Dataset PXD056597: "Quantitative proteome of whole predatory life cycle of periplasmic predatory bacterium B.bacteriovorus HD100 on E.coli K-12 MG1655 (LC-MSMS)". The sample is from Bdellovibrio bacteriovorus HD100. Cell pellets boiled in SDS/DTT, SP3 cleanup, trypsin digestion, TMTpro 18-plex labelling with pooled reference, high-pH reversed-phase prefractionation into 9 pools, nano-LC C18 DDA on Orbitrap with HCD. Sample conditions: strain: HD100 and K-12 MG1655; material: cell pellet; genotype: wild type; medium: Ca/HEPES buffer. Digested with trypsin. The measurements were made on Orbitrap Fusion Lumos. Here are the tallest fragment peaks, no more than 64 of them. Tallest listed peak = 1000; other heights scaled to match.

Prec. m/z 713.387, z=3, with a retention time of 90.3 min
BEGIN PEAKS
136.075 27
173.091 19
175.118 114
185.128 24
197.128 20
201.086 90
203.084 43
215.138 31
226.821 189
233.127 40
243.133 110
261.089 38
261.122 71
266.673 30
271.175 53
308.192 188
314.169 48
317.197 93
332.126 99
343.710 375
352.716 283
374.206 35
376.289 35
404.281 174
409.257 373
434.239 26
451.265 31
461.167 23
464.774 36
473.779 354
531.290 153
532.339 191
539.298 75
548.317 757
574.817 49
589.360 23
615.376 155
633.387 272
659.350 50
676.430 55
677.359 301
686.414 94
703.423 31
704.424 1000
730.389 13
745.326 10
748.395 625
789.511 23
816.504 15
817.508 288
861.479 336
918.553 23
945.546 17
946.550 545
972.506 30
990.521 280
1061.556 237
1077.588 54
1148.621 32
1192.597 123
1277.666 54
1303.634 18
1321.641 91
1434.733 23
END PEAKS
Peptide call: (tmtpro)-VQTAIEMAEIAEPYIR (very strong, 99%)
Explained intensity: 75%; Bonds covered: 14 of 15; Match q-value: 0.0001
Annotation:
BEGIN PEAKS
136.075 27 "Y immonium"
173.091 19 "internal TA"
175.118 114 "y1"
185.128 24 "internal AI"
197.128 20 "?"
201.086 90 "internal AE"
203.084 43 "internal MA"
215.138 31 "internal IE-CO"
226.821 189 "?"
233.127 40 "internal PY-CO"
243.133 110 "internal IE"
261.089 38 "internal EM"
261.122 71 "internal PY"
266.673 30 "?"
271.175 53 "y2-NH3"
308.192 188 "?"
314.169 48 "internal AIE"
317.197 93 "?"
332.126 99 "internal EMA"
343.710 375 "?"
352.716 283 "?"
374.206 35 "internal PYI"
376.289 35 "a1"
404.281 174 "b1"
409.257 373 "?"
434.239 26 "y3-NH3"
451.265 31 "y3"
461.167 23 "internal EMAE"
464.774 36 "?"
473.779 354 "?"
531.290 153 "?"
532.339 191 "b2"
539.298 75 "?"
548.317 757 "y4"
574.817 49 "?"
589.360 23 "?"
615.376 155 "b3-H2O"
633.387 272 "b3"
659.350 50 "y5-H2O"
676.430 55 "a4"
677.359 301 "y5"
686.414 94 "b4-H2O"
703.423 31 "?"
704.424 1000 "b4"
730.389 13 "y6-H2O"
745.326 10 "?"
748.395 625 "y6"
789.511 23 "a5"
816.504 15 "?"
817.508 288 "b5"
861.479 336 "y7"
918.553 23 "a6"
945.546 17 "?"
946.550 545 "b6"
972.506 30 "y8-H2O"
990.521 280 "y8"
1061.556 237 "y9"
1077.588 54 "b7"
1148.621 32 "b8"
1192.597 123 "y10"
1277.666 54 "b9"
1303.634 18 "y11-H2O"
1321.641 91 "y11"
1434.733 23 "y12"
END PEAKS